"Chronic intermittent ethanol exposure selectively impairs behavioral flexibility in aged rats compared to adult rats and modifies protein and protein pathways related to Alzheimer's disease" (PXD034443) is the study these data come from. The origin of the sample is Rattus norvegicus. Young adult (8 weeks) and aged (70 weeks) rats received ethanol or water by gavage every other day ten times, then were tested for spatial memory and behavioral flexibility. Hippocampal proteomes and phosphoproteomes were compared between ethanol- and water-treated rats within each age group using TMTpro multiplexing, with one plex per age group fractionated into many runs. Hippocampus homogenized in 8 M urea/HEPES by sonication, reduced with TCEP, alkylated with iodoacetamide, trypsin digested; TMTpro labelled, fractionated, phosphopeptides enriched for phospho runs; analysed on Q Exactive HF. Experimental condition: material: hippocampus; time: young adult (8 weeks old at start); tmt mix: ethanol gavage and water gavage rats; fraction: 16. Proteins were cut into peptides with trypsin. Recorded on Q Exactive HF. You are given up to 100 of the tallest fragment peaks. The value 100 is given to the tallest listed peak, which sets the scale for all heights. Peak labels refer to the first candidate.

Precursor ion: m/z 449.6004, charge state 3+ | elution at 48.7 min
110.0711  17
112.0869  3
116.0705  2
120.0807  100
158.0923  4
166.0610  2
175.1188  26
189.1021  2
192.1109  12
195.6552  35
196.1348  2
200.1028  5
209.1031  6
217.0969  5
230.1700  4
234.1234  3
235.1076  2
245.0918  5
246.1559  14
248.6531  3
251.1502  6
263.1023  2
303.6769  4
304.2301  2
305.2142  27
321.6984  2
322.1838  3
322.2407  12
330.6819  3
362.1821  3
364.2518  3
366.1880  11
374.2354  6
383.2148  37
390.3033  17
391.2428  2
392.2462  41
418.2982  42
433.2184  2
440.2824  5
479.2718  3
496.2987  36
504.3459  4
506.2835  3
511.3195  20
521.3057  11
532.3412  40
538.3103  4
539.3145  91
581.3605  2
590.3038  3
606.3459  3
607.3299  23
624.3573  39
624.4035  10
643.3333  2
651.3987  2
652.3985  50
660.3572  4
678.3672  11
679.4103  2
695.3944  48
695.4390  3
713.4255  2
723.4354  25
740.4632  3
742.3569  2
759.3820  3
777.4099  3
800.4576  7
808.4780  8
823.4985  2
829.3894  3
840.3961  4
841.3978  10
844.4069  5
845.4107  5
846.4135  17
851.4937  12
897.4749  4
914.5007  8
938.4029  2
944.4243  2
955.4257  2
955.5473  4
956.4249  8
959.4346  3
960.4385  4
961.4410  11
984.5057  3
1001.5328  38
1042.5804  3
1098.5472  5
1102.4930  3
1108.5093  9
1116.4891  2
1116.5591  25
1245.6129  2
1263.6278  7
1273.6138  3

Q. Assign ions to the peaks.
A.
175.1188,y1 +R
246.1559,y2 +A
383.2148,y3 +H
192.1109,y3++
496.2987,y4 +I
248.6531,y4++
624.3573,y5 +Q
695.3944,y6 +A
808.4780,y7 +L
955.5473,y8 +F
392.2462,b1 +(+304.21)-S
539.3145,b2 +F
652.3985,b3 +L
723.4354,b4 +A
851.4937,b5 +Q
158.0923,y1-NH3
366.1880,y3-NH3
479.2718,y4-NH3
607.3299,y5-NH3
678.3672,y6-NH3
521.3057,b2-H2O
364.2518,a1
511.3195,a2
624.4035,a3
695.4390,a4
823.4985,a5
200.1028,internal AQ
209.1031,internal HA
251.1502,internal IH
110.0711,Imm-H
112.0869,Imm-R-NH3
120.0807,Imm-F
305.2142,cleaved tag

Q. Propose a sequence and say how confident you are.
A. (+304.21)-SFLAQIHAR, high, 99%

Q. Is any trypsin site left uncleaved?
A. There are none.

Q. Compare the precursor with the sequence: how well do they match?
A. The expected m/z is 449.6003, making the error +0.2 ppm.

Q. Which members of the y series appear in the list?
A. y1, y2, y3, y4, y5, y6, y7 and y8.